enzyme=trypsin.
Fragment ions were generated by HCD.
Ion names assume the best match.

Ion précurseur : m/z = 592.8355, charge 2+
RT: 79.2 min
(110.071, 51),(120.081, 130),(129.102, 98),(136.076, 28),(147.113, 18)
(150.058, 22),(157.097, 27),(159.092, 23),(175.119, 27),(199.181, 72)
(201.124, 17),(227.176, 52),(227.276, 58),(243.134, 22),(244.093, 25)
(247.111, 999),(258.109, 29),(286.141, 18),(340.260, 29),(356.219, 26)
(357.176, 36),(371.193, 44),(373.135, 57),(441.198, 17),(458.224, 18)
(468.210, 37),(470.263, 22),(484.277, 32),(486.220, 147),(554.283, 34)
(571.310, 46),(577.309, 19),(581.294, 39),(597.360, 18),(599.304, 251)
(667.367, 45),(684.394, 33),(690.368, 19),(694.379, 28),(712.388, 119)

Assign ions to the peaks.
  150.058 y1
  199.181 a2
  227.176 b2
  243.134 internal EL
  244.093 internal DGA
  247.111 y2
  258.109 internal GAE
  286.141 internal IDG
  340.260 internal LLI
  356.219 internal ELL
  357.176 internal IDGA
  371.193 internal GAEL
  373.135 internal DGAE
  470.263 b5
  571.310 a6
  581.294 b6-H2O
  599.304 b6
  684.394 a7
  694.379 b7-H2O
  712.388 b7

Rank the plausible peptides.
IIDGAELLIPM
Posterior probability: 0.99

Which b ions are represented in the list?
b2, b5, b6 and b7.

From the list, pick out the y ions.
y1 and y2.

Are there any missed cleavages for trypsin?
Missed sites: 0.